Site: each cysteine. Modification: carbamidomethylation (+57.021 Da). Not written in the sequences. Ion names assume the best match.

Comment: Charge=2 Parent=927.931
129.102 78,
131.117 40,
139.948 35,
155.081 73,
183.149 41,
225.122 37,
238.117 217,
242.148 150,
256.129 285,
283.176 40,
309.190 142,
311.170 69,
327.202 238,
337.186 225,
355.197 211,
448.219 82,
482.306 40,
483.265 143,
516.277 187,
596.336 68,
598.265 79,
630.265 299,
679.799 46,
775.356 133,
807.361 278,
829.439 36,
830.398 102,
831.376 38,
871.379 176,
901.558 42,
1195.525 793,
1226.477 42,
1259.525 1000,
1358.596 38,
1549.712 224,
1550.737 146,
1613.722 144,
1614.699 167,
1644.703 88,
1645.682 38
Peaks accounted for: 483.265: y5, 831.376: y8 +NSM[Oxidation], 1259.525: y12, 630.265: y12++, 1358.596: y13 +V, 679.799: y13++, 1613.722: y16 +PGT, 807.361: y16++, 871.379: y17++ +Q, 242.148: b2 +IQ, 596.336: b6, 1195.525: y12-CH4SO, 598.265: y12-CH4SO++, 1549.712: y16-CH4SO, 775.356: y16-CH4SO++, 225.122: b2-NH3, 238.117: PGT-H2O internal, 256.129: PGT internal, 355.197: PGTV internal
Suggested sequence: IQPGTVPGCNNSM[Oxidation]PGGPR 90%
Modified residues: oxidation on M13
Matched intensity: 69%
Backbone bonds with an ion: 6 of 17
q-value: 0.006
From protein: Phospholipid phosphatase-related protein type 4 (Plppr4, Q7TME0)
Protein positions: 506-523
Species: Mus musculus
Residues the ladder does not order: P3-T5, P7-N10, N11-M13, P14-R18

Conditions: The sample is from Mus musculus. Whole brain lysed in RIPA, reduced, alkylated, chloroform/methanol precipitated, LysC/trypsin digested, C18 desalted; nanoLC (nanoACQUITY C18, 180 min gradient) on Q Exactive Plus, data-dependent top-20 HCD, label-free quantification. Recorded for this sample: material: whole brain; genotype: microglia-specific Grb2 knockout (Cx3cr1-Cre Grb2 fl/fl); health: hydrocephalus. Peptides were produced with trypsin as the protease. Instrument = Q Exactive Plus; fragmentation = HCD.